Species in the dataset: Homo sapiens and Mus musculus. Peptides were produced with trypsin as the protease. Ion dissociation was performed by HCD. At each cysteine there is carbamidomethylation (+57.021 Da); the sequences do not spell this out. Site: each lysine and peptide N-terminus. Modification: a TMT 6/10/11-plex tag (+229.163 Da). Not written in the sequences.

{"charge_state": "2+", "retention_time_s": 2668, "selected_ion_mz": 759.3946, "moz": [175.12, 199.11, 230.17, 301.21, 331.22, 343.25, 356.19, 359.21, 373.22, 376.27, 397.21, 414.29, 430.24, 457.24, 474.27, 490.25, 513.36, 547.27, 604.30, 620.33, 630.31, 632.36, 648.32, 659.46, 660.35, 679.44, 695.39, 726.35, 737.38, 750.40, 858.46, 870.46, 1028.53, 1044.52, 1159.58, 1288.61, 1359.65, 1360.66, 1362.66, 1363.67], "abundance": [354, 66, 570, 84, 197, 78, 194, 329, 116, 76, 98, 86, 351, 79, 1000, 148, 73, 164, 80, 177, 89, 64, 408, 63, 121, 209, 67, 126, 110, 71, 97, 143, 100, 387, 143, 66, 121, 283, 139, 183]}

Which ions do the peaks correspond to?
175.12 y1 +R | 373.22 y3 +PT | 474.27 y4 +T | 870.46 y8 | 1028.53 y10 +GT | 1159.58 y11 +M | 359.21 b1 +E | 490.25 b2 +M | 547.27 b3 +G | 648.32 b4 +T | 858.46 b6 +PL | 1044.52 b8 +AD | 356.19 y3-NH3 | 457.24 y4-NH3 | 630.31 b4-H2O | 331.22 a1 | 620.33 a4 | 750.40 parent-H2O++ | 199.11 TP internal | 397.21 PLAD internal | 230.17 whole tag

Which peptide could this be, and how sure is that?
EMGTPLADTPTR (99%)